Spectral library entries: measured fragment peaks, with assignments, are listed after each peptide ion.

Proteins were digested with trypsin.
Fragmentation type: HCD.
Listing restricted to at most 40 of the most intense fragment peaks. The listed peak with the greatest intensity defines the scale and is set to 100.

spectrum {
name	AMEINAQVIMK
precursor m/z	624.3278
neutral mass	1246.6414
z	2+
143.118 (22)
147.113 (25) y(1)+
159.091 (8)
171.113 (7)
171.149 (15)
175.090 (100) a(2)+
175.119 (8)
197.128 (15)
203.085 (72) b(2)+
215.139 (20)
225.124 (8)
228.135 (16) internal IN
261.091 (14) internal ME
278.153 (28) y(2)+
299.172 (14) internal INA
314.146 (18) internal NAQ
332.127 (49) b(3)+
339.167 (9)
341.221 (7) internal QVI
391.238 (23) y(3)+
410.204 (7)
413.211 (28) internal NAQV
490.307 (27) y(4)+
526.298 (14)
580.307 (15)
618.365 (8) y(5)+
655.347 (17)
689.403 (25) y(6)+
786.411 (8) y(7)-NH3+
792.386 (23)
801.358 (19)
803.444 (54) y(7)+
830.403 (8)
838.404 (17)
894.417 (7)
916.529 (27) y(8)+
985.473 (14)
1045.576 (35) y(9)+
1047.529 (8)
1064.516 (8)
}
Match probability: 99%